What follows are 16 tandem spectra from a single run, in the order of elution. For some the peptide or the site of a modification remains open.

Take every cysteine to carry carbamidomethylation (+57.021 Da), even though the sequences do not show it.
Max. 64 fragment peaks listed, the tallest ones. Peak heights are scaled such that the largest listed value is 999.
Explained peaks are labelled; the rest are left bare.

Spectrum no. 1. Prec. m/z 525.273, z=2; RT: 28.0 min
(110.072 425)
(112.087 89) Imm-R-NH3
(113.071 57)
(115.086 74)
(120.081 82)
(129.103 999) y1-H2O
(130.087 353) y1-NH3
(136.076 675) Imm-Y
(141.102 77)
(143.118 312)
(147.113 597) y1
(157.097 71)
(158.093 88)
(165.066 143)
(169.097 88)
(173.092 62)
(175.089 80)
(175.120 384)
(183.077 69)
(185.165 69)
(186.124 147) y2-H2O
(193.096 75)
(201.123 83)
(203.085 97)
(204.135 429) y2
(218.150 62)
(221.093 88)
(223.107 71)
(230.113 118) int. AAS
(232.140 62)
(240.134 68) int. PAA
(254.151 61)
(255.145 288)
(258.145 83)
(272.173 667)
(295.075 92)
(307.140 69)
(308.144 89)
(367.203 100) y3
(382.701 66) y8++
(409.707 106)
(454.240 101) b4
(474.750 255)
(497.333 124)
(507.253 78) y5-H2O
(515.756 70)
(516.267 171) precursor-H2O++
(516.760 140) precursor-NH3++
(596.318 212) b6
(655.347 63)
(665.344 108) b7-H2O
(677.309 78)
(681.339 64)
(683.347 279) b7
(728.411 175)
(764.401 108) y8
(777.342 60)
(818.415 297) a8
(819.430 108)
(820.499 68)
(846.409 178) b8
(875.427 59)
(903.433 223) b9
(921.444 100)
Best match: [+42.0106]-RSPAAASYGK - 75%; else another sequence or form - 25%
Observed mass: 1048.531 Da

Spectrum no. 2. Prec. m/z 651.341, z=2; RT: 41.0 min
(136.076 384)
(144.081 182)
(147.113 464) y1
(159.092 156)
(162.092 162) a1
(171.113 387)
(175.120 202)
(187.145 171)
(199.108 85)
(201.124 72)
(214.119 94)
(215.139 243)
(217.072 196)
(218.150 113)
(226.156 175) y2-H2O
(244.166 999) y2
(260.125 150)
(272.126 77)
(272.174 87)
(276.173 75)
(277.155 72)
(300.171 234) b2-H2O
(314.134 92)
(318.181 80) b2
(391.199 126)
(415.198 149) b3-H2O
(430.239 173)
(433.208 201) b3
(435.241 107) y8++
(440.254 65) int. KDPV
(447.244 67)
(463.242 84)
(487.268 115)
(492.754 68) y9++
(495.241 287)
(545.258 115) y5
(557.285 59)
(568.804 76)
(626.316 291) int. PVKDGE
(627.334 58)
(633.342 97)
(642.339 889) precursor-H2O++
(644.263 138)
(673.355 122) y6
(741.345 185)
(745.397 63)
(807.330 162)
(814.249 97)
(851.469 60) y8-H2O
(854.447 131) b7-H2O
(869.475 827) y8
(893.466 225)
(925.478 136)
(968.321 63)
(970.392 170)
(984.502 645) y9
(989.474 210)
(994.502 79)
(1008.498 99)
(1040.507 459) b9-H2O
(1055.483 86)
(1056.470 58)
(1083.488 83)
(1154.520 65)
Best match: [+42.0106]-FKDPVKDGEPK - 85%; else another sequence or form - 15%
Modifications: acetylation on the N-terminus
Molecular formula: C59H92N14O19
Monoisotopic mass: 1300.6663 Da
Observed mass: 1300.667 Da
Order taken from the database: F1-K2, P4-V5, D7-E9

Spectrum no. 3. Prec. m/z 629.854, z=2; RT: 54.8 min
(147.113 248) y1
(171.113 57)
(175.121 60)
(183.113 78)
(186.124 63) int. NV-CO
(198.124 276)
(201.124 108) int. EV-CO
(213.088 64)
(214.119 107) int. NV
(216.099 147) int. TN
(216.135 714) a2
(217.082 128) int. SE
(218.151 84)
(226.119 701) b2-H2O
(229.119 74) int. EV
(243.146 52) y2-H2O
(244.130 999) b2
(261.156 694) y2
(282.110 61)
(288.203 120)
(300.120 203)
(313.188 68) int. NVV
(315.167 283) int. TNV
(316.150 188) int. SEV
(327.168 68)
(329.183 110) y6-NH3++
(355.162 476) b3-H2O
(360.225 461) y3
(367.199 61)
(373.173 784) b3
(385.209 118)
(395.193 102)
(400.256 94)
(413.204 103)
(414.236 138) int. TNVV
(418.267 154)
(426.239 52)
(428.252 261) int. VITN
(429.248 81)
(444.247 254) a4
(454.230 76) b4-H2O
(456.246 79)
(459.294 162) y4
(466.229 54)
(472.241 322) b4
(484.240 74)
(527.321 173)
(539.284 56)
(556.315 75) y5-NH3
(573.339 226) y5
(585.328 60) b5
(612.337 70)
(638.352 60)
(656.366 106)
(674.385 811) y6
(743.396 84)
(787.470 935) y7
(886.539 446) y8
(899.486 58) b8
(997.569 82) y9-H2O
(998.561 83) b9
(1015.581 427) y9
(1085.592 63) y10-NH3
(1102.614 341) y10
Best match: [+27.9949]-KSEVITNVVNK - 85%; else another sequence or form - 15%
Modifications: formylation on the N-terminus
Molecular formula: C54H95N15O19
Monoisotopic mass: 1257.6929 Da
Observed mass: 1257.693 Da
Order taken from the database: none

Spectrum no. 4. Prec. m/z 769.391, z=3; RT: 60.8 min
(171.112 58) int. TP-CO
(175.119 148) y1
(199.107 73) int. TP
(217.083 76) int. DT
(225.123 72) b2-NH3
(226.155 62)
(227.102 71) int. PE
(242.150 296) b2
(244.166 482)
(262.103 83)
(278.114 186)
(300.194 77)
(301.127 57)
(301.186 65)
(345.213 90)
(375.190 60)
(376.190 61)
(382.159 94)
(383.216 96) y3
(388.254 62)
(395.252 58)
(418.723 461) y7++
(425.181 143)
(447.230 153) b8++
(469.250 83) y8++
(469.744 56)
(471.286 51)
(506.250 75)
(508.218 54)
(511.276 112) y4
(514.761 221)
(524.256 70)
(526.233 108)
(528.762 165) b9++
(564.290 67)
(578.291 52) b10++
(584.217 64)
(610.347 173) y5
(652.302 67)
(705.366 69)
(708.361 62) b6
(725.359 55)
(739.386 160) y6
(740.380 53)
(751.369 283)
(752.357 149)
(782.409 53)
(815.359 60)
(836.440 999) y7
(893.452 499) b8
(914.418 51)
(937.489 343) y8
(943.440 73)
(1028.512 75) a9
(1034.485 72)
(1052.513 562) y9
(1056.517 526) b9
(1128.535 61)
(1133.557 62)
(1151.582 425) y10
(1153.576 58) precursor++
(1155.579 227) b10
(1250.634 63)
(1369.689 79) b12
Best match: IQLTHDGQYVVDTPEVQHAR - 99%
Modifications: none
Molecular formula: C100H156N30O33
Monoisotopic mass: 2305.1451 Da
Observed mass: 2305.151 Da
Order taken from the database: I1-Q2, L3-D6, G7-Q8, H18-A19

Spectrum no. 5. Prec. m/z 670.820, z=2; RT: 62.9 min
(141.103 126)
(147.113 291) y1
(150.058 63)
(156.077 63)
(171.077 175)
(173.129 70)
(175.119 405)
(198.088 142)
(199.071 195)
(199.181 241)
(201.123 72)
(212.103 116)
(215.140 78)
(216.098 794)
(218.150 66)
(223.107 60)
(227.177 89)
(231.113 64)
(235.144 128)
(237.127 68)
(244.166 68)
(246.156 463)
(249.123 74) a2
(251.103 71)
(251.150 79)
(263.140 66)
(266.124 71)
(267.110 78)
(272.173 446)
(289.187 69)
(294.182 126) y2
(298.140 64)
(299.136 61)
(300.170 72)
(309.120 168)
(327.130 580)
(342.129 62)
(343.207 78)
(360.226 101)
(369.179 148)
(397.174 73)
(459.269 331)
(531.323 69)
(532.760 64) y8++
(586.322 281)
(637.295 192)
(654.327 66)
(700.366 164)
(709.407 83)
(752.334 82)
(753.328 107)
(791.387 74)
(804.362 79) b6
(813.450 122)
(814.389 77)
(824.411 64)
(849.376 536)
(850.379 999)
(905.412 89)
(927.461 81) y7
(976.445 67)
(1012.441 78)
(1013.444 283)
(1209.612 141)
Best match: [+42.0106]-AYHLYNNEFK - 30%; else another sequence or form - 70%
Observed mass: 1339.625 Da

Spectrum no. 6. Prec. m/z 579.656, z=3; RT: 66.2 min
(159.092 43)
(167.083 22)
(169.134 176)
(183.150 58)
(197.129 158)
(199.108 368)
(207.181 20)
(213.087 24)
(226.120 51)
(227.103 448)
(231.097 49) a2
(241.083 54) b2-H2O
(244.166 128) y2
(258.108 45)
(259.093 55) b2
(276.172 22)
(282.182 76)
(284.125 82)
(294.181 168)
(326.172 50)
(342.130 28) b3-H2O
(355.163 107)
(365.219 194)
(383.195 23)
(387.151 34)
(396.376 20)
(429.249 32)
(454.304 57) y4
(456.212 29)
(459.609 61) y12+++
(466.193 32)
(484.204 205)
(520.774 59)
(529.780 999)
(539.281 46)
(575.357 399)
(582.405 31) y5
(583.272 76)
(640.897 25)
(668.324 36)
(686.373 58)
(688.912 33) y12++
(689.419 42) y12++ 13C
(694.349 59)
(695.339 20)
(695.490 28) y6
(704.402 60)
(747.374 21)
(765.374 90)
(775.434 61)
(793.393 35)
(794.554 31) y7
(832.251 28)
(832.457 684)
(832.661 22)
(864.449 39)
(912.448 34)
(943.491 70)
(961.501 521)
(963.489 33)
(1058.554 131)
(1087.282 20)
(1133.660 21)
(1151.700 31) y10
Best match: EETPQEEVVLKPIPK via the M+1 peak - 90%
Modifications: none
Molecular formula: C78H130N18O26
Monoisotopic mass: 1734.9404 Da
Observed mass: 1735.946 Da (M+1 peak)
Order taken from the database: P4-Q5, E6-V8, P12-I13, P14-K15

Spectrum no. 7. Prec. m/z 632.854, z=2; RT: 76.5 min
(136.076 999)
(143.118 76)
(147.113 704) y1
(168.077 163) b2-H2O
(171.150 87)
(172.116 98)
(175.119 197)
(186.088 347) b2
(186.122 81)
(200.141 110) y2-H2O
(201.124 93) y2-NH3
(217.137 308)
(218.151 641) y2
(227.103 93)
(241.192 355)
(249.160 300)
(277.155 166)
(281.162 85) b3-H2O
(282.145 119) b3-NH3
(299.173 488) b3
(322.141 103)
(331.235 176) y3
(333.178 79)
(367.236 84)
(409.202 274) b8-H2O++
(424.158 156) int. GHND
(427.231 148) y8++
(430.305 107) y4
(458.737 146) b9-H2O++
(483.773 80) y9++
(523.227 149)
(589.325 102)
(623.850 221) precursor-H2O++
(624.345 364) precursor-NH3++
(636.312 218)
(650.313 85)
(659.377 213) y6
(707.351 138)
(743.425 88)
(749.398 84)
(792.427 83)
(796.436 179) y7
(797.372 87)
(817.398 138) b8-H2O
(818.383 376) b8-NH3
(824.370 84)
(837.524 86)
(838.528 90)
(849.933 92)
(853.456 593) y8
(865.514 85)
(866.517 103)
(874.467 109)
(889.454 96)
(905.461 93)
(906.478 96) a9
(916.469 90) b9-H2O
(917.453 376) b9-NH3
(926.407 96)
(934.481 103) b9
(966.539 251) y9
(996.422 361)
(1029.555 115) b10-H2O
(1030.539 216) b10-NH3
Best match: QGLIGHNDVLAK - 99%
Modifications: none
Molecular formula: C55H93N17O17
Monoisotopic mass: 1263.6935 Da
Observed mass: 1263.693 Da
Order taken from the database: Q1-G2, N7-D8

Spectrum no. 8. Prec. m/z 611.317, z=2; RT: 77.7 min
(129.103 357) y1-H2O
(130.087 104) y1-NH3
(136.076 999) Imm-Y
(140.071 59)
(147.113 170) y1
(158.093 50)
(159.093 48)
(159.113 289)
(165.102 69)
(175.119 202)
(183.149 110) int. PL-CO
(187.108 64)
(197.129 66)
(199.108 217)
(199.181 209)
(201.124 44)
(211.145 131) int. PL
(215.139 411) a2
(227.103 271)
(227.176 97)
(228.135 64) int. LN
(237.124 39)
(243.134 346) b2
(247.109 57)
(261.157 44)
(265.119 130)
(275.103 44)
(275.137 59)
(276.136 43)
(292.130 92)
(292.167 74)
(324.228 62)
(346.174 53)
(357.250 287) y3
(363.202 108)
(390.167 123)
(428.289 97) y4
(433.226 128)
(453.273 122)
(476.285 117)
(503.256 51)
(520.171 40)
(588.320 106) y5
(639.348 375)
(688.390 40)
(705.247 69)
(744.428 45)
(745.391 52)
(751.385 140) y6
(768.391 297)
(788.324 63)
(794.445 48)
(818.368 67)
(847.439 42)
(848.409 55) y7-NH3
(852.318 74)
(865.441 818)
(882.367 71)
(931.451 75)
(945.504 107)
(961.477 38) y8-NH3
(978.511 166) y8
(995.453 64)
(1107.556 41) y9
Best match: LELNYCAPLK via the M+1 peak - 90%
Modifications: only the fixed ones
Molecular formula: C55H89N13O16S
Monoisotopic mass: 1219.6271 Da
Observed mass: 1220.619 Da (M+1 peak)
Order taken from the database: L3-N4, P8-L9

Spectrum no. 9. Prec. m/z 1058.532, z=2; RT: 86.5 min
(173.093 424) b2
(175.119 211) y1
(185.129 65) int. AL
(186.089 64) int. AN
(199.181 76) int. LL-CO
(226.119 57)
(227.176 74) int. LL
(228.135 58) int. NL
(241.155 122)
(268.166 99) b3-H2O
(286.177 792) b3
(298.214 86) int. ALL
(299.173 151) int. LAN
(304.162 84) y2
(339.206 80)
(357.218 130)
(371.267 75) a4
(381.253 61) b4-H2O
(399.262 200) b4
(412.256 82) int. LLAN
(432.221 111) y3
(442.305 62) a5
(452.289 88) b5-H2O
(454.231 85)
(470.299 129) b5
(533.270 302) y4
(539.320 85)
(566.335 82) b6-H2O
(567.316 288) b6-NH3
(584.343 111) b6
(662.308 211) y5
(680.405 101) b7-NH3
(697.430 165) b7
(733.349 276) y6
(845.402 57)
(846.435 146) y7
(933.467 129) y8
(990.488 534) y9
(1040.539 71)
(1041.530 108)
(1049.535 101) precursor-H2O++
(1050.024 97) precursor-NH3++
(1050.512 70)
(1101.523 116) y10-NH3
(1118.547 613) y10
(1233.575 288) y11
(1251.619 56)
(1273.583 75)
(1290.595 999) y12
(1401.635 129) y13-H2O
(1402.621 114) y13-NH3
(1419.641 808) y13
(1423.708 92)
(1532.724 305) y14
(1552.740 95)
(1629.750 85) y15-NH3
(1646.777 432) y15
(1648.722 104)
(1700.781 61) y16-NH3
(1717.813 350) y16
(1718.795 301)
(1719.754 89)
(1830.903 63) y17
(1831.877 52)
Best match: TALLANLEGN[+0.9840]QGSLAETQER - 99%
Modifications: deamidation on N10
Molecular formula: C87H146N26O35
Monoisotopic mass: 2115.0444 Da
Observed mass: 2115.049 Da
Order taken from the database: T1-A2

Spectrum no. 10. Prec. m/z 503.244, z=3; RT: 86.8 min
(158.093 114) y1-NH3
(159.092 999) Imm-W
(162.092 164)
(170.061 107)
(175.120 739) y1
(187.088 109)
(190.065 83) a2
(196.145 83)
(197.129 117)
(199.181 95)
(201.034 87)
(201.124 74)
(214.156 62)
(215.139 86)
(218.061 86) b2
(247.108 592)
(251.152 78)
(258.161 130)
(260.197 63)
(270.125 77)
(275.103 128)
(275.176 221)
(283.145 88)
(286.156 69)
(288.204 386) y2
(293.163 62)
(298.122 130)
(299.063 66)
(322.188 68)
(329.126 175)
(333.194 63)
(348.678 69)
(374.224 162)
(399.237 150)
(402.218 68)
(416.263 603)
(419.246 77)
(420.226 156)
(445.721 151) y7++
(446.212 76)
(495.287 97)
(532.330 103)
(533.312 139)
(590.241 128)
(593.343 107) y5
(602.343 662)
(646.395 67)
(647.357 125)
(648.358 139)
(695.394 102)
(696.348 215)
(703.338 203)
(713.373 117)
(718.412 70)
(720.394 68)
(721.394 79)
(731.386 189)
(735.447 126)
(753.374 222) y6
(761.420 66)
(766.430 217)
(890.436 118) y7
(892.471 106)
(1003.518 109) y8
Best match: GCWVLHCFASIR via the M+2 peak - 99%
Modifications: only the fixed ones
Molecular formula: C67H100N20O16S2
Monoisotopic mass: 1504.7068 Da
Observed mass: 1506.710 Da (M+2 peak)
Order taken from the database: G1-C2, W3-V4, F8-S10

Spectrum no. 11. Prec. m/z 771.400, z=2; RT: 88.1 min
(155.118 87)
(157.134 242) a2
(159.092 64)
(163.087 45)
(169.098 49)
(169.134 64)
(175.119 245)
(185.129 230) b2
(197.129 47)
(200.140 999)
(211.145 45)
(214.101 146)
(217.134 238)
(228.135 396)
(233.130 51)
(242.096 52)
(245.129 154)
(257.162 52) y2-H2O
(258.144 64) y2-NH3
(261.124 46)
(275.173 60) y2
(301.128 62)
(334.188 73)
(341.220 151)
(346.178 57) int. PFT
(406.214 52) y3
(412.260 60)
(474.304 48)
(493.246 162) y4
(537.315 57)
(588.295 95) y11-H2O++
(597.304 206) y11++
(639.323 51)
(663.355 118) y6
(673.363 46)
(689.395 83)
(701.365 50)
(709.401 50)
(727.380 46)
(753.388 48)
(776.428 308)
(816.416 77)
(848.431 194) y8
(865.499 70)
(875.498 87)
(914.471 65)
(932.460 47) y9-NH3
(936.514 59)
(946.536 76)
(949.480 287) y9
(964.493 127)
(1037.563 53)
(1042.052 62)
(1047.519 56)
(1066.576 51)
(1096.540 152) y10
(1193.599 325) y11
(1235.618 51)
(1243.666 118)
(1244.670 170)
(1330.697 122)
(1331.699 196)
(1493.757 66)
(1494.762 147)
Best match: ALYPFTGQGISMQK via the M+1 peak - 99%
Modifications: none
Molecular formula: C70H109N17O20S
Monoisotopic mass: 1539.7755 Da
Observed mass: 1540.785 Da (M+1 peak)
Order taken from the database: A1-L2, G7-Q8, G9-I10, Q13-K14

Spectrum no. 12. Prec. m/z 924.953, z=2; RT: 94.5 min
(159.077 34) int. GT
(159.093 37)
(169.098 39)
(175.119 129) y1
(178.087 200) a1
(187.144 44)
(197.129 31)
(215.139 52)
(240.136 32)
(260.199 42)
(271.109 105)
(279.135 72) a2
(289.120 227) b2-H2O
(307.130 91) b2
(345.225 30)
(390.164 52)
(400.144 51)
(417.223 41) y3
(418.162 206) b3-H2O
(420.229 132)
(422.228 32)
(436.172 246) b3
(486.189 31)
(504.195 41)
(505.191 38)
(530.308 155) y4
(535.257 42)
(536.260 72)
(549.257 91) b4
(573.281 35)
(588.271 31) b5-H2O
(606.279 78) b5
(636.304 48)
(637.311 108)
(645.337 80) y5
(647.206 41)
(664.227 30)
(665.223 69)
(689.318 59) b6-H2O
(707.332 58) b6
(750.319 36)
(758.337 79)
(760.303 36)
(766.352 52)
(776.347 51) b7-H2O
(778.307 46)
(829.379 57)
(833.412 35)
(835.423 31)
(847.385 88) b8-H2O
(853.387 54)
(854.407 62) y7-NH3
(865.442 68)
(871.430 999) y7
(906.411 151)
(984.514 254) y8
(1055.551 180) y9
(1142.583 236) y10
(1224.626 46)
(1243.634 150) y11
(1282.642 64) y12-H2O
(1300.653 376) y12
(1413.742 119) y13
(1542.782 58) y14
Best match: [+42.0106]-YTELGTSALPEDLNQR - 80%; else another sequence or form - 20%
Observed mass: 1847.891 Da

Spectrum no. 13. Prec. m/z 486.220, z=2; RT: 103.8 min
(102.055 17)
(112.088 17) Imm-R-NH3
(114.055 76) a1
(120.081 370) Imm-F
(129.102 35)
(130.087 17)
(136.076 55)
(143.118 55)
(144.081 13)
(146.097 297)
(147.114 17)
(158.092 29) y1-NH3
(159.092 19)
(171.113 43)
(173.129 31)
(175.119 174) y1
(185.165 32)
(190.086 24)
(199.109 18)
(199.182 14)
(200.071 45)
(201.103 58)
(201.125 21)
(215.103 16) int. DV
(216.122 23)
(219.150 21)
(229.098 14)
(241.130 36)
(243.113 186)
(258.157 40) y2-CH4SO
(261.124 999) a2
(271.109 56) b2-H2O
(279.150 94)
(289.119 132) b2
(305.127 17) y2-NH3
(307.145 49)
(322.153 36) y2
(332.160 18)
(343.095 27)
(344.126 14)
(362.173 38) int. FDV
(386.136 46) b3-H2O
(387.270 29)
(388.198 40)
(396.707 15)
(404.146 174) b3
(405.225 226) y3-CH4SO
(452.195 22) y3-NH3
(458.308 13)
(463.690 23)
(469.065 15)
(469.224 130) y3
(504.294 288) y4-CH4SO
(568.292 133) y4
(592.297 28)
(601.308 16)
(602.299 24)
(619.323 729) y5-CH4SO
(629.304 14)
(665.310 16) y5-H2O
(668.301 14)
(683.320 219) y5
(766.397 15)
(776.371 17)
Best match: [+26.0157]-DFDVFM[+15.9949]R - 80%; else another sequence or form - 20%
Observed mass: 970.425 Da

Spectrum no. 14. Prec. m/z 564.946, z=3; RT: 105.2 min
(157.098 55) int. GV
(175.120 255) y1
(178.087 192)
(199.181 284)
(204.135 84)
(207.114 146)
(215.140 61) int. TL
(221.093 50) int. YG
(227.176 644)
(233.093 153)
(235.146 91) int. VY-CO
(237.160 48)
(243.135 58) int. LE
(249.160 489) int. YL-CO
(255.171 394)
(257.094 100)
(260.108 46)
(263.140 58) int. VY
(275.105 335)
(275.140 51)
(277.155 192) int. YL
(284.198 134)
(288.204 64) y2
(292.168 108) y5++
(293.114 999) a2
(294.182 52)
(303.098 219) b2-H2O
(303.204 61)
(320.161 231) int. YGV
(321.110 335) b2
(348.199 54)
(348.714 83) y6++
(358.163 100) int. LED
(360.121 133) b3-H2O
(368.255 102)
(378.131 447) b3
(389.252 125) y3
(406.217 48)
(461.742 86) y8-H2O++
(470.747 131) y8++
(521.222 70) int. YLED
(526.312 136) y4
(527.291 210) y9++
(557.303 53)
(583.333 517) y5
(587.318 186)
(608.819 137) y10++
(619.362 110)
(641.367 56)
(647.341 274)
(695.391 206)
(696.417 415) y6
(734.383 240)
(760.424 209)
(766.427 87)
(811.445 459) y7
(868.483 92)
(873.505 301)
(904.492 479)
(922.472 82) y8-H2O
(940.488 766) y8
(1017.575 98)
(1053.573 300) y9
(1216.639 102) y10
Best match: [+42.0106]-DYGVYLEDLGHTLR - 80%; else another sequence or form - 20%
Observed mass: 1691.816 Da

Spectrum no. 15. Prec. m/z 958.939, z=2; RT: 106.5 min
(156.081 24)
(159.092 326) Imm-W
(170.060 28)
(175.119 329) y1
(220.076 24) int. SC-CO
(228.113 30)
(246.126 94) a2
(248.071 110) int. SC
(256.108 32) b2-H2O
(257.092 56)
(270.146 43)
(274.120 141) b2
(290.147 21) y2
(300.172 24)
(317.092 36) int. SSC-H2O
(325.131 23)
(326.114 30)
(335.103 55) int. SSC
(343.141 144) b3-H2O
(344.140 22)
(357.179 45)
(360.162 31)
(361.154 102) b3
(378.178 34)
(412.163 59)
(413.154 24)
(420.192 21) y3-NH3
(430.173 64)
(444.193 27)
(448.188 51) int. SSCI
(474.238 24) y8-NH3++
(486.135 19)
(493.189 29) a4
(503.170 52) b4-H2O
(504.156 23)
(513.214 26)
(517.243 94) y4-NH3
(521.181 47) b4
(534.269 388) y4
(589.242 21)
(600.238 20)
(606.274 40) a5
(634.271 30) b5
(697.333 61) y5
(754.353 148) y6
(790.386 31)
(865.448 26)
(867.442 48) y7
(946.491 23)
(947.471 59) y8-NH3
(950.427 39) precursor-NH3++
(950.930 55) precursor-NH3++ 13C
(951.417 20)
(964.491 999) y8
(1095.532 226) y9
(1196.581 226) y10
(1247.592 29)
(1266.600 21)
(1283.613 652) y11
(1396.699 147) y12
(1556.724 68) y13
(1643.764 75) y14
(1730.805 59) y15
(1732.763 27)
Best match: WSSCISTMPLGYPFDR - 99%
Modifications: only the fixed ones
Molecular formula: C86H125N21O25S2
Monoisotopic mass: 1915.8597 Da
Observed mass: 1915.863 Da
Order taken from the database: P13-F14

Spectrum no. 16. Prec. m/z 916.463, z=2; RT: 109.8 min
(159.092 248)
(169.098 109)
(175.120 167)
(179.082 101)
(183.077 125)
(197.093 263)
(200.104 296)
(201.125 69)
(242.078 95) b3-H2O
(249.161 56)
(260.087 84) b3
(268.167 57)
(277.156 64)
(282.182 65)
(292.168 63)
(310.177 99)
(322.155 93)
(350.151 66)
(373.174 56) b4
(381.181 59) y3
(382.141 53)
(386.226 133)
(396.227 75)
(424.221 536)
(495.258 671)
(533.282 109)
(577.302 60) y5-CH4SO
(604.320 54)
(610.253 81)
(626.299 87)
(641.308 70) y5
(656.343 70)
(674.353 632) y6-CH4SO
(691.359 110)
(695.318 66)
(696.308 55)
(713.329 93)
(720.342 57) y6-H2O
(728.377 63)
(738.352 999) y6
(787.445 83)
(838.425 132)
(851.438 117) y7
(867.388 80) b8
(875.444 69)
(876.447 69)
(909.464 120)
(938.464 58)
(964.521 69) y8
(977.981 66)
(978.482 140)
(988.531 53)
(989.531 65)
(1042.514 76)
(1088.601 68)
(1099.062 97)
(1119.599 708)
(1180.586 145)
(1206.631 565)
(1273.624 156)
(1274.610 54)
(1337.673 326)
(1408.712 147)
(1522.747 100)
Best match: GSDISMYILLPPYSM[+15.9949]K via the M+1 peak - 80%; else another sequence or form - 20%
Observed mass: 1830.911 Da (M+1 peak)

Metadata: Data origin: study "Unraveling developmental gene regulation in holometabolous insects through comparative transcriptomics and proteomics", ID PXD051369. Sample origin: Bombyx mori. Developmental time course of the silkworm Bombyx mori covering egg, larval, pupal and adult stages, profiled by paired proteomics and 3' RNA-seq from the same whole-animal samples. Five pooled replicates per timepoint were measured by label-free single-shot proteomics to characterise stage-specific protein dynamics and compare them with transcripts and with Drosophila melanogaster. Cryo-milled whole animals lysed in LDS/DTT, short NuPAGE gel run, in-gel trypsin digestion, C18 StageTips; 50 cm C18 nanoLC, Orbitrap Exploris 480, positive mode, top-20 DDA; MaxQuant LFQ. Sample conditions: material: whole animal; time: pupa, day 3 post-pupation; stage: pupa. The protease here was trypsin. Fragmentation by HCD; spectra measured on Orbitrap Exploris 480.